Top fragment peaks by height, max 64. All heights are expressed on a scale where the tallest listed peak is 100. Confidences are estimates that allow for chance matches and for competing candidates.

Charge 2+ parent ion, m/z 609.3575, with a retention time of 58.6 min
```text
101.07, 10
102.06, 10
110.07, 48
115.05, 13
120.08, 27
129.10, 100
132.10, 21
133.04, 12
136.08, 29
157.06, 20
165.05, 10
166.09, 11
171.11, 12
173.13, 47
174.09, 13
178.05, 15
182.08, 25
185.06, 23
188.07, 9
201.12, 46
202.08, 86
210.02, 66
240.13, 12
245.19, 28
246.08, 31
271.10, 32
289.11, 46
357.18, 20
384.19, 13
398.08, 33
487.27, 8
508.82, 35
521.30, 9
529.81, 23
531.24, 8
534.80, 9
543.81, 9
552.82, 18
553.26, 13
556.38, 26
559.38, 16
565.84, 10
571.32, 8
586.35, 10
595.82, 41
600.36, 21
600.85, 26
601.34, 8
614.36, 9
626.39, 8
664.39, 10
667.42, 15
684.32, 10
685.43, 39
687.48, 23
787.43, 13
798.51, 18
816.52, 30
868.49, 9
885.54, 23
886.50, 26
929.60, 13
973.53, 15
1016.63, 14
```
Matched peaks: 132.10 -> y1, 245.19 -> y2, 559.38 -> y5, 687.48 -> y6, 816.52 -> y7, 929.60 -> y8, 1016.63 -> y9, 508.82 -> y9++, 565.84 -> y10++, 202.08 -> b2, 289.11 -> b3, 531.24 -> b5, 787.43 -> b7, 886.50 -> b8, 973.53 -> b9, 487.27 -> b9++, 543.81 -> b10++, 798.51 -> y7-H2O, 185.06 -> b2-NH3, 271.10 -> b3-H2O, 384.19 -> b4-H2O, 868.49 -> b8-H2O, 534.80 -> b10-H2O++, 174.09 -> a2, 600.36 -> parent-H2O++, 600.85 -> parent-NH3++, 102.06 -> imm(E)
Possible identities: {"SNSLEKKVSLL": "99%"}
Mods: none
Calculated monoisotopic mass: 1216.7027 Da
Intensity explained: 40%
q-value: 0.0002
From protein: TNF receptor-associated factor 3 (TRAF3, Q13114)
Precursor neutral mass: 1216.700 Da
Order taken from the database: none

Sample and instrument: Sample origin: Homo sapiens. Experimental condition: material: prefrontal cortex, sarkosyl-insoluble filament extract; clinical group: FTLD-TDP type C; extract: sarkosyl-insoluble, chymotrypsin digest; fraction: 3. Digestion protease: chymotrypsin. Fragment spectra were generated by HCD and measured on Q Exactive Plus.